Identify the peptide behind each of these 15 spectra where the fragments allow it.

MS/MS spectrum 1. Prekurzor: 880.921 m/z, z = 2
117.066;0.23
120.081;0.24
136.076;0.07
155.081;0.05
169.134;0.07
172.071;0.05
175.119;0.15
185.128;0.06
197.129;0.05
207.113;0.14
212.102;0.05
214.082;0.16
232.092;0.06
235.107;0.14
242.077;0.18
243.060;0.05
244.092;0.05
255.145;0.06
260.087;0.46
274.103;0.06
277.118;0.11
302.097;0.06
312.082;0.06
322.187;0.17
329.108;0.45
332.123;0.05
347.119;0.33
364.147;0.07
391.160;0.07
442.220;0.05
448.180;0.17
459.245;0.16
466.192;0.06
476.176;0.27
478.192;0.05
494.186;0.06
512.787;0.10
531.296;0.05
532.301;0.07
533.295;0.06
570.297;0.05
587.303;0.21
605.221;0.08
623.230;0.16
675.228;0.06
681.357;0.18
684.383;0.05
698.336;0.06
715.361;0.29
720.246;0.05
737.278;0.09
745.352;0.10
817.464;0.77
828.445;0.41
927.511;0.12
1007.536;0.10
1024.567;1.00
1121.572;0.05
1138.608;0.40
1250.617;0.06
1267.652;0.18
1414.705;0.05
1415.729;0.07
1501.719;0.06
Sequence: [Carbamidomethyl]-SDSFENPVLQQHFR
Assignment confidence: moderate, 65%
Lower-ranked matches: SD[Carbamidomethyl]SFENPVLQQHFR (very weak, 10%)
The site of the modification is ambiguous.
Peak identities (top candidate):
175.12	y1
322.19	y2
459.25	y3
587.30	y4
715.36	y5
828.45	y6
927.51	y7
1024.57	y8
512.79	y8²⁺
1138.61	y9
1267.65	y10
260.09	b2
347.12	b3
494.19	b4
623.23	b5
737.28	b6
442.22	y3-NH3
698.34	y5-NH3
1007.54	y8-NH3
1250.62	y10-NH3
242.08	b2-H2O
329.11	b3-H2O
476.18	b4-H2O
605.22	b5-H2O
720.25	b6-NH3
117.07	a1
232.09	a2
466.19	a4
169.13	PV-CO internal
197.13	PV internal
207.11	SF-CO internal
212.10	NP internal
235.11	SF internal
244.09	EN internal
277.12	FE internal
364.15	SFE internal
391.16	FEN internal
478.19	SFEN internal
120.08	immonium F

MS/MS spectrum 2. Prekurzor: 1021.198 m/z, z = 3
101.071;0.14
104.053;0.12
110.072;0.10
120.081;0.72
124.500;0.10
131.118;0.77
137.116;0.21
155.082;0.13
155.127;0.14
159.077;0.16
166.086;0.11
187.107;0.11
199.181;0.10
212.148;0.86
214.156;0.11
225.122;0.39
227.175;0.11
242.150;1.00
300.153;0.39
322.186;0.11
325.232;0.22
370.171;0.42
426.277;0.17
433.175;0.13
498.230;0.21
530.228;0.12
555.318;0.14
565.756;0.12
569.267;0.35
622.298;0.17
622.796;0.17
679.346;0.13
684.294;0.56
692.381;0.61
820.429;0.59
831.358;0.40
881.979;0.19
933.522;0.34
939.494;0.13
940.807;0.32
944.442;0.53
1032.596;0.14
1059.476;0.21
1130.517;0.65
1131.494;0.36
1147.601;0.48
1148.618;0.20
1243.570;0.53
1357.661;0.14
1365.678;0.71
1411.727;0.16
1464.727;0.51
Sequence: IQPGSQQADFLDALIVSMDVIQHETIGK[Label:13C(6)15N(2)]
Assignment confidence: strong, 90%
From protein: X-ray repair cross-complementing protein 5 (XRCC5, P13010)
Species: Homo sapiens
Peak identities:
155.13	y1
212.15	y2
325.23	y3
426.28	y4
555.32	y5
692.38	y6
820.43	y7
933.52	y8
1032.60	y9
1147.60	y10
1365.68	y12
940.81	y26³⁺
242.15	b2
137.12	y1-H2O
225.12	b2-NH3
214.16	a2
155.08	PG internal
187.11	VS internal
199.18	LI-CO internal
227.18	LI internal
300.15	LDA internal
370.17	QPGS internal
433.18	VSMD internal
498.23	PGSQQ internal
569.27	PGSQQA internal
101.07	immonium Q
104.05	immonium M
110.07	immonium H
120.08	immonium F

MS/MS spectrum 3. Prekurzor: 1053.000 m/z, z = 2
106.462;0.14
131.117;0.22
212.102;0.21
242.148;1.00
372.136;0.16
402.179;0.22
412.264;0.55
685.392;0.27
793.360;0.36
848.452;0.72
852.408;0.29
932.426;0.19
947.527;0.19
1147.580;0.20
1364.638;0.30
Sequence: IQC[Carbamidomethyl]PNQGC[Carbamidomethyl]EAVYSSVSGLK[Label:13C(6)15N(2)]
Assignment confidence: strong, 90%
From protein: Zinc finger protein 512 (ZNF512, Q96ME7)
Species: Homo sapiens
Peak identities:
412.26	y4
685.39	y7
848.45	y8
947.53	y9
1364.64	y13
852.41	y16²⁺
932.43	y17²⁺
242.15	b2
402.18	b3
212.10	PN internal

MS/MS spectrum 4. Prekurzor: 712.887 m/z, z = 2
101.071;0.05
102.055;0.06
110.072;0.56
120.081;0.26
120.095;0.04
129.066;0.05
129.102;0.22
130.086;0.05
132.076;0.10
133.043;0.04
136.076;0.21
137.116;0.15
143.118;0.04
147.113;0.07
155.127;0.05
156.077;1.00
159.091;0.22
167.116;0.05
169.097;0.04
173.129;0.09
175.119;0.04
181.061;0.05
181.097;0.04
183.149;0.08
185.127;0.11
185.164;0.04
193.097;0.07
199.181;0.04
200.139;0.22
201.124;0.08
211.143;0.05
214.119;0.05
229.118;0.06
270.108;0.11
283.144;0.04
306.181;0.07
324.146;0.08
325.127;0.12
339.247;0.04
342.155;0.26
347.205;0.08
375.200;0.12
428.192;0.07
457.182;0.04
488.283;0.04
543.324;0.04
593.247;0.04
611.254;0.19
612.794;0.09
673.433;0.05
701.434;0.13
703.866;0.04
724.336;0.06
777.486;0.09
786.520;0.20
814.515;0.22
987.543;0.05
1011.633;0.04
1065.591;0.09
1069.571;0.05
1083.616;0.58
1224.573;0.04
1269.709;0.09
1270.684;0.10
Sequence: R[Label:13C(6)15N(4)]PAGPLVLPGDWH
Assignment confidence: moderate, 80%
Peak identities:
156.08	y1
342.16	y2
457.18	y3
611.25	y5
724.34	y6
701.43	b7
814.52	b8
1083.62	b11
1269.71	b12
324.15	y2-H2O
593.25	y5-H2O
375.20	b4-NH3
673.43	a7
786.52	a8
101.07	AG-CO internal
129.07	AG internal
169.10	PA internal
183.15	PL-CO internal
211.14	PL internal
270.11	PGD internal
110.07	immonium H
159.09	immonium W

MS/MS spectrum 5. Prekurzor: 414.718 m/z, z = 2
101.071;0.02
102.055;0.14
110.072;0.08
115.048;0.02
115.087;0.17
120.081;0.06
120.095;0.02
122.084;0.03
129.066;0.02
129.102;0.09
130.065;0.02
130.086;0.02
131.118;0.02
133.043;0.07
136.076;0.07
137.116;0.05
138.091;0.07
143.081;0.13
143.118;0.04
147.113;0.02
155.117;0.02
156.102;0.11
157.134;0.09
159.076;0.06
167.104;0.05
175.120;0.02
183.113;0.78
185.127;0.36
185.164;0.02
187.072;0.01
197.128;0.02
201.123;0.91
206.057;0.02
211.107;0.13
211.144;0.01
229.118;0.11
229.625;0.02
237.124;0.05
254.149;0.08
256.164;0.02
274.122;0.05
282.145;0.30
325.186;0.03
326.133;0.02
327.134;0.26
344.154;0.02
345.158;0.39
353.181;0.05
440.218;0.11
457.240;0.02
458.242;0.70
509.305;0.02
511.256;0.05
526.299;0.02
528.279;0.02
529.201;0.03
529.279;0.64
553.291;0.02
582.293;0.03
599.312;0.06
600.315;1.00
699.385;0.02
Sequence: EVAALC[Carbamidomethyl]R[Label:13C(6)15N(4)]
Assignment confidence: very strong, 99%
From protein: X-ray repair cross-complementing protein 6 (XRCC6, P12956)
Species: Homo sapiens
Peak identities:
185.13	y1
345.16	y2
458.24	y3
529.28	y4
600.32	y5
699.39	y6
229.12	b2
211.11	b2-H2O
282.15	b3-H2O
353.18	b4-H2O
102.06	a1
201.12	a2
115.09	AA-CO internal
143.08	AA internal
256.16	AAL internal
274.12	LC[Carbamidomethyl] internal
133.04	immonium C(cam)

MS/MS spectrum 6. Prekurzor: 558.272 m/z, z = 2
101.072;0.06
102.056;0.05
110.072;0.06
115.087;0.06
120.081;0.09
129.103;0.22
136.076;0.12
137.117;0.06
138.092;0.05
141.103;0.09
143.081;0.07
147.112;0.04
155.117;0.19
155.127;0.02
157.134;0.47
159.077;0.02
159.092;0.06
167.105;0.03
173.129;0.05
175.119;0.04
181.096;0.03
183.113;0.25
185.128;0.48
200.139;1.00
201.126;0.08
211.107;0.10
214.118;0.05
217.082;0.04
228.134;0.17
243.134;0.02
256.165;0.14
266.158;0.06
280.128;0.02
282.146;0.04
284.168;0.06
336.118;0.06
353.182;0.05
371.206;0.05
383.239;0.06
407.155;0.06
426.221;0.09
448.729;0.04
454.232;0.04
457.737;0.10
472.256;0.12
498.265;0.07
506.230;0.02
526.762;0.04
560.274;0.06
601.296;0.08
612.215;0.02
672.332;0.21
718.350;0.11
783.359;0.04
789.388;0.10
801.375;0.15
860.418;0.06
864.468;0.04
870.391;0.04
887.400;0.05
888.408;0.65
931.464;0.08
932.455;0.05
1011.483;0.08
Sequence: NLSEAETWR[Label:13C(6)15N(4)]
Assignment confidence: very strong, 99%
From protein: TATA box-binding protein-associated factor RNA polymerase I subunit A (TAF1A, Q15573)
Species: Homo sapiens
Peak identities:
185.13	y1
371.21	y2
472.26	y3
601.30	y4
672.33	y5
801.38	y6
888.41	y7
228.13	b2
783.36	y6-H2O
870.39	y7-H2O
211.11	b2-NH3
200.14	a2
217.08	SE internal
102.06	immonium E
159.09	immonium W

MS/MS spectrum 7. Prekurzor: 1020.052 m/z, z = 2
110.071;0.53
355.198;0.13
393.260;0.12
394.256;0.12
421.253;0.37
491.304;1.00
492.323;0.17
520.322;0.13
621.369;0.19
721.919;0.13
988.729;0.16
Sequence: LGLHVTPSNVDQVSTPPAAK[Label:13C(6)15N(2)]
Assignment confidence: strong, 90%
From protein: Bromodomain adjacent to zinc finger domain protein 1A (BAZ1A, Q9NRL2)
Species: Homo sapiens
Peak identities:
394.26	y4
491.30	y5
421.25	b4
520.32	b5
621.37	b6
393.26	a4
110.07	immonium H

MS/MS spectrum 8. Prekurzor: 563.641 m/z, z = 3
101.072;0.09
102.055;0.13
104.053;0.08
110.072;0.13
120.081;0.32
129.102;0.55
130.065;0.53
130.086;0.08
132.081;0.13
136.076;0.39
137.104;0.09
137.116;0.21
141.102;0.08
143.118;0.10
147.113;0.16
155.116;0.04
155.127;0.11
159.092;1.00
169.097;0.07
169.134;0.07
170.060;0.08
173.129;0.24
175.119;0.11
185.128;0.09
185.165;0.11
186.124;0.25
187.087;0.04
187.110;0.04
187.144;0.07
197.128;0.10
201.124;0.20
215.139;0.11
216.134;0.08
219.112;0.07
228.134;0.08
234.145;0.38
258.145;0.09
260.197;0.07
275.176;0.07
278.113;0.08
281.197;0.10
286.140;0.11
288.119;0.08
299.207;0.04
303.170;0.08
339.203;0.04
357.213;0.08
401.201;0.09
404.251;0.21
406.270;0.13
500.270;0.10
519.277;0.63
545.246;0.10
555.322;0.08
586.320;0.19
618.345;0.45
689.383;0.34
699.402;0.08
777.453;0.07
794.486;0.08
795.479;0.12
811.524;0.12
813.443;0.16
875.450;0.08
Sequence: GKLTADINWAVN[Deamidated]GISK isolated at M+1
Assignment confidence: strong, 90%
From protein: DNA-directed RNA polymerase I subunit RPA2 (POLR1B, Q9H9Y6)
Species: Homo sapiens
Peak identities:
147.11	y1
234.15	y2
404.25	y4
519.28	y5
618.35	y6
689.38	y7
186.12	b2
299.21	b3
586.32	b6
699.40	b7
813.44	b8
500.27	b9²⁺
129.10	y1-H2O
130.09	y1-NH3
216.13	y2-H2O
169.10	b2-NH3
281.20	b3-H2O
141.10	b3-H2O²⁺
173.13	IS-CO internal
187.14	LT-CO internal
197.13	LT-H2O internal
201.12	IS internal
215.14	LT internal
228.13	IN internal
258.15	GIS internal
286.14	AVN[Deamidated] internal
288.12	TAD internal
401.20	LTAD internal
159.09	immonium W

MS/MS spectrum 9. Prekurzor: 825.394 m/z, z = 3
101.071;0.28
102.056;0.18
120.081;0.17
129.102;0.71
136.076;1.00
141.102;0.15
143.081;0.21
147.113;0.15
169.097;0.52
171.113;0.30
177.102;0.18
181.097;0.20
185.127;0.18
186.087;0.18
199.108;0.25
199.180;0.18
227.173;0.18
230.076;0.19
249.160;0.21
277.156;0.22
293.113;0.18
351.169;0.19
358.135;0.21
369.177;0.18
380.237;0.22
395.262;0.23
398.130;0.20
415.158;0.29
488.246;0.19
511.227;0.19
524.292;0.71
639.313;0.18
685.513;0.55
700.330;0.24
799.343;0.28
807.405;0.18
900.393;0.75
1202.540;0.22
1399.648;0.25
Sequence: DNQGILYEAAPTSTLTC[Carbamidomethyl]DSGPQK[Label:13C(6)15N(2)]
Assignment confidence: strong, 90%
From protein: Serine/threonine-protein kinase VRK3 (VRK3, Q8IV63)
Species: Homo sapiens
Peak identities:
380.24	y3
524.29	y5
639.31	y6
799.34	y7
900.39	y8
1399.65	y13
700.33	y13²⁺
230.08	b2
358.14	b3
415.16	b4
398.13	b4-NH3
141.10	AP-CO internal
143.08	AA internal
169.10	AP internal
171.11	GI internal
181.10	PT-H2O internal
186.09	QG internal
199.11	PT internal
199.18	IL-CO internal
227.17	IL internal
249.16	LY-CO internal
277.16	LY internal
293.11	YE internal
369.18	EAAP internal
101.07	immonium Q
102.06	immonium E
136.08	immonium Y

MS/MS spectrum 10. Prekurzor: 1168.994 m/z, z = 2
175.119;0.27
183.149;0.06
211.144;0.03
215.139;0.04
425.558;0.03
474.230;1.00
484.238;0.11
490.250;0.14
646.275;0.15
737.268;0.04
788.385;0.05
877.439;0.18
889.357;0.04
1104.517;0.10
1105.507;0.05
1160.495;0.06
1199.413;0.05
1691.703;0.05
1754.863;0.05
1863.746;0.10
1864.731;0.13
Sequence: LTPLPEDNSMNVDQDGDPSDR with a sodium ion in place of a proton (+21.982 Da); the site is not settled
Assignment confidence: weak, 40%
Peak identities:
175.12	y1
474.23	y4
646.28	y6
889.36	y8
215.14	b2
788.39	b7
1691.70	b15
1863.75	b17
1160.50	p-NH3²⁺
183.15	PL-CO internal
211.14	PL internal

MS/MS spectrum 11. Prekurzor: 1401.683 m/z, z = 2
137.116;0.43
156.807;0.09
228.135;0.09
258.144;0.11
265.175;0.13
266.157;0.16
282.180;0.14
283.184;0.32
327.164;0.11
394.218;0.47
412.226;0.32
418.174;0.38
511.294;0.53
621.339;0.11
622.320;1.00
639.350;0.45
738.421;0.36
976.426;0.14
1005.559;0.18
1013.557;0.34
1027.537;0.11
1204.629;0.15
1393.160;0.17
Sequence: TGVC[Carbamidomethyl]IC[Carbamidomethyl]FYQHK[Label:13C(6)15N(2)]EEYQLVQVEQK[Label:13C(6)15N(2)]
Assignment confidence: strong, 90%
From protein: Nucleolar RNA helicase 2 (DDX21, Q9NR30)
Species: Homo sapiens
Peak identities:
283.18	y2
412.23	y3
511.29	y4
639.35	y5
738.42	y6
258.14	b3
418.17	b4
976.43	b15²⁺
137.12	y1-H2O
265.18	y2-H2O
266.16	y2-NH3
394.22	y3-H2O
621.34	y5-H2O
622.32	y5-NH3
1393.16	p-NH3²⁺
228.14	VQ internal

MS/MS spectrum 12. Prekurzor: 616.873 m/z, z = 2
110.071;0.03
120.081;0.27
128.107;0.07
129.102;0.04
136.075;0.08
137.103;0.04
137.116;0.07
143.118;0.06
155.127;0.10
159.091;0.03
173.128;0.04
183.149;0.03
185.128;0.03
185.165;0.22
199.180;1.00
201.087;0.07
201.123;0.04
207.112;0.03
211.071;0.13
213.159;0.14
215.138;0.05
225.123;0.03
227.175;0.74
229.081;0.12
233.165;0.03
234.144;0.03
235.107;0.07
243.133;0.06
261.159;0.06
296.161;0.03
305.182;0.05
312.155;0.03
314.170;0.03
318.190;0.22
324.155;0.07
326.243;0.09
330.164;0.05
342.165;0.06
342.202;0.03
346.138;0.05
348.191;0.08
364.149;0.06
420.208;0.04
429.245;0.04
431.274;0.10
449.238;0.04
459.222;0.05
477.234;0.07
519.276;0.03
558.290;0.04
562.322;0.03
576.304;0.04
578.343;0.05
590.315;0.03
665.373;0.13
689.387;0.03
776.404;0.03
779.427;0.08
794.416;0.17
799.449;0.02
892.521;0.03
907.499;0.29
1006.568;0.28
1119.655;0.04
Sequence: LLVLESFLYK[Label:13C(6)15N(2)]
Assignment confidence: very strong, 99%
From protein: FLYWCH-type zinc finger-containing protein 1 (FLYWCH1, Q4VC44)
Species: Homo sapiens
Peak identities:
155.13	y1
318.19	y2
431.27	y3
578.34	y4
665.37	y5
794.42	y6
907.50	y7
1006.57	y8
1119.66	y9
227.18	b2
326.24	b3
137.12	y1-H2O
776.40	y6-H2O
199.18	a2
185.17	LV-CO internal
207.11	SF-CO internal
213.16	LV internal
215.14	LE-CO internal
225.12	LE-H2O internal
233.17	FL-CO internal
235.11	SF internal
243.13	LE internal
261.16	FL internal
312.16	LES-H2O internal
330.16	LES internal
342.20	VLE internal
346.14	ESF-H2O internal
348.19	SFL internal
364.15	ESF internal
477.23	LESF internal
120.08	immonium F
136.08	immonium Y

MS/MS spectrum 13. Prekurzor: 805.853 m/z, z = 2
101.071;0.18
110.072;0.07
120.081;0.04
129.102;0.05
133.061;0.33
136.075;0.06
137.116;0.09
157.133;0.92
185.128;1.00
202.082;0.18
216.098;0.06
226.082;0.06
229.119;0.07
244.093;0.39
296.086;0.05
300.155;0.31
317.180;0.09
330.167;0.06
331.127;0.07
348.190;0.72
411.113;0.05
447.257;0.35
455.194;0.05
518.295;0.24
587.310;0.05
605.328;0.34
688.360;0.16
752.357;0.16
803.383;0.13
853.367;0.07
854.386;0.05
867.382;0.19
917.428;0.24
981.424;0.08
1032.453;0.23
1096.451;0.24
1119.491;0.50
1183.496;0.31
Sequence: ALDQSDNDM[Oxidation]SAVYR[Label:13C(6)15N(4)]
Assignment confidence: very strong, 99%
From protein: Cytokine-like nuclear factor N-PAC (GLYR1, Q49A26)
Species: Homo sapiens
Peak identities:
348.19	y2
447.26	y3
518.30	y4
605.33	y5
752.36	y6
867.38	y7
981.42	y8
1096.45	y9
1183.50	y10
185.13	b2
300.16	b3
587.31	y5-H2O
688.36	y6-CH4SO
917.43	y8-CH4SO
1032.45	y9-CH4SO
1119.49	y10-CH4SO
157.13	a2
216.10	QS internal
229.12	LD internal
244.09	DQ internal
101.07	immonium Q
136.08	immonium Y

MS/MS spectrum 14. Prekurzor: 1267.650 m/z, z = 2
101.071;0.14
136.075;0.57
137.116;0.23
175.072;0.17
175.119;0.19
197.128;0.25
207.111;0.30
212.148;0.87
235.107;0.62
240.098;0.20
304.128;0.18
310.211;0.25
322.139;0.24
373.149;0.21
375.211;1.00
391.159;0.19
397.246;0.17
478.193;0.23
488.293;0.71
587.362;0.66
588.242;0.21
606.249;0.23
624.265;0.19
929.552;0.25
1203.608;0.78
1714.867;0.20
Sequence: AYSSSQPVISAQEQETQIVLYGK[Label:13C(6)15N(2)]
Assignment confidence: strong, 90%
From protein: Bifunctional 3'-5' exonuclease/ATP-dependent helicase WRN (WRN, Q14191)
Species: Homo sapiens
Peak identities:
212.15	y2
375.21	y3
488.29	y4
587.36	y5
929.55	y8
235.11	b2
322.14	b3
624.27	b6
137.12	y1-H2O
304.13	b3-H2O
391.16	b4-H2O
478.19	b5-H2O
606.25	b6-H2O
207.11	a2
175.07	SS internal
197.13	PV internal
310.21	PVI internal
397.25	PVIS internal
101.07	immonium Q
136.08	immonium Y

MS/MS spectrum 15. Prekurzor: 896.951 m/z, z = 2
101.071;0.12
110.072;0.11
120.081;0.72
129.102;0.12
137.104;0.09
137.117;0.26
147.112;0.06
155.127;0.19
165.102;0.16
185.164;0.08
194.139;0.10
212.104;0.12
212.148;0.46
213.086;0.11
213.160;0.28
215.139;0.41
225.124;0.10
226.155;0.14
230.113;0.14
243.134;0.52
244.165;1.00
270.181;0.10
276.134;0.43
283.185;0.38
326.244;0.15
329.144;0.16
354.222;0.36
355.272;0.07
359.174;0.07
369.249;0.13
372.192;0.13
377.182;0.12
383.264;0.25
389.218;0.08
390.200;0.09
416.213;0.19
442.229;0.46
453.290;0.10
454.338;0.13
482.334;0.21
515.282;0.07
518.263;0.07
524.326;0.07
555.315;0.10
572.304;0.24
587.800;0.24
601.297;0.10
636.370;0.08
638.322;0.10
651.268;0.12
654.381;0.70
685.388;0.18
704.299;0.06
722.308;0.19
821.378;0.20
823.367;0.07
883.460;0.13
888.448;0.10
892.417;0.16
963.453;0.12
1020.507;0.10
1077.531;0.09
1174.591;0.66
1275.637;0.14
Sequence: ELFQTPGHTEEAVAAGK[Label:13C(6)15N(2)]
Assignment confidence: very strong, 99%
From protein: Proliferation marker protein Ki-67 (MKI67, P46013)
Species: Homo sapiens
Peak identities:
155.13	y1
212.15	y2
283.19	y3
354.22	y4
453.29	y5
524.33	y6
883.46	y9
442.23	y9²⁺
1077.53	y11
1174.59	y12
587.80	y12²⁺
1275.64	y13
638.32	y13²⁺
243.13	b2
390.20	b3
518.26	b4
137.12	y1-H2O
194.14	y2-H2O
225.12	b2-H2O
372.19	b3-H2O
601.30	b5-H2O
215.14	a2
212.10	QT-H2O internal
230.11	QT internal
276.13	FQ internal
359.17	FQT-H2O internal
377.18	FQT internal
389.22	LFQ internal
651.27	PGHTEE internal
101.07	immonium Q
110.07	immonium H
120.08	immonium F

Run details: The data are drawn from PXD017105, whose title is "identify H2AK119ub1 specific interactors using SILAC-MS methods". Source species: Homo sapiens. Sample conditions: strain: HEK293T; material: nuclear extract pull-down; extract: mononucleosome pull-down, in-gel digest; bait: H2AK119ub1 mononucleosome and unmodified H2A mononucleosome mixed. Digestion: trypsin. Tandem mass spectra were obtained on Q Exactive by means of HCD fragmentation.